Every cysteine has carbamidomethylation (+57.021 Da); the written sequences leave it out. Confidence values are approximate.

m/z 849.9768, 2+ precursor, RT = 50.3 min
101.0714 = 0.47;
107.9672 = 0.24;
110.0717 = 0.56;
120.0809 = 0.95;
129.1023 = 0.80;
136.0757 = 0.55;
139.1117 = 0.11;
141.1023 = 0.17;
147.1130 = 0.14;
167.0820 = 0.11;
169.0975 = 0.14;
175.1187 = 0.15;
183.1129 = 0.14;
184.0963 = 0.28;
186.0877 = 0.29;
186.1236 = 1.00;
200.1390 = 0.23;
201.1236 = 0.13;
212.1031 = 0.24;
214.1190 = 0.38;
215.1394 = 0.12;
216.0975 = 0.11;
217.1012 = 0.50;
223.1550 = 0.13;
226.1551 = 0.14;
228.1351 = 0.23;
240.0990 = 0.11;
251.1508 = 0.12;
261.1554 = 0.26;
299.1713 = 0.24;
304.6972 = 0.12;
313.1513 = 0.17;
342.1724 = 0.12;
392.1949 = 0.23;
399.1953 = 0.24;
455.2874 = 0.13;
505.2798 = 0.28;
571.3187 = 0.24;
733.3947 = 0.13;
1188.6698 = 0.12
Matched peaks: 101.0714 imm. Q; 129.1023 y1-H2O; 147.1130 y1; 186.1236 a2; 214.1190 b2; 261.1554 y2; 299.1713 int QGI; 342.1724 b3; 392.1949 y3; 399.1953 b4; 455.2874 int ILK(succ); 505.2798 y4; 733.3947 y5
First choice: NVQGIIDILK(succ)IMNK 0.99
PTMs: succinylation on K10
Elemental formula: C75H131N19O23S
Monoisotopic mass: 1697.9386 Da
Mass error: +0.3 ppm
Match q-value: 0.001
Protein: Leucine-rich PPR motif-containing protein, mitochondrial (Lrpprc, Q6PB66)
Protein positions: 453-466
Precursor neutral mass: 1697.939 Da
Residues whose order the peaks leave open: N1-V2, I5-L9

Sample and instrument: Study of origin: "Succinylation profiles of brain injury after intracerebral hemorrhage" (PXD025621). Taxonomy: Mus musculus. Recorded for this sample: strain: C57BL/6; material: brain tissue; treatment: sham (saline injection); time: 3 days after surgery; extract: succinyllysine-enriched peptides. Protease used: trypsin. The mass spectrometer used was Q Exactive HF, with HCD as the fragmentation method.